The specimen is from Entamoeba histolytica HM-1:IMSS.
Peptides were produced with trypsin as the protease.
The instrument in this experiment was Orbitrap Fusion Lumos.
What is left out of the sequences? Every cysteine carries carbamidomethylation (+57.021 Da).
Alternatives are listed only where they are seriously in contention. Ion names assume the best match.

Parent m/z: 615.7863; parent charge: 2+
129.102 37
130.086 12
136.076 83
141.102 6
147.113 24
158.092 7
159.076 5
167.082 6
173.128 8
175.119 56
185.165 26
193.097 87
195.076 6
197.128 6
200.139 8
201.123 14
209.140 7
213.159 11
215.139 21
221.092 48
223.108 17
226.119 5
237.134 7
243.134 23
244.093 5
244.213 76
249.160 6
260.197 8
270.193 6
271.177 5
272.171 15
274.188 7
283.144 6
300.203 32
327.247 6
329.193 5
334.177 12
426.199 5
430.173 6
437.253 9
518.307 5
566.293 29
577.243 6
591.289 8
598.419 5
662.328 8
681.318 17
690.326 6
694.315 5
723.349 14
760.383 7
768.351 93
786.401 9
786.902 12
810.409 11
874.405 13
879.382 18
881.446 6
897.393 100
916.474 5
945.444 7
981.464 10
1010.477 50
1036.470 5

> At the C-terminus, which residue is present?
The residue is arginine (R).

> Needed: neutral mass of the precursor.
1229.558 Da = 2 × (m/z − 1.00728).

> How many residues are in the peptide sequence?
Length: 10 residues.

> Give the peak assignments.
y1 +R 175.119
y2 +V 274.188
y3 +Y 437.253
y4 +E 566.293
y5 +D 681.318
y6 +S 768.351
y7 +E 897.393
y8 +L 1010.477
b2 +GY 221.092
b3 +L 334.177
y1-NH3 158.092
y7-H2O 879.382
a2 193.097
internal-LE-CO 215.139
internal-LE 243.134
Imm-Y 136.076

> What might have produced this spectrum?
GYLESDEYVR, probability 0.99

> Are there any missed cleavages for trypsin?
The peptide contains none.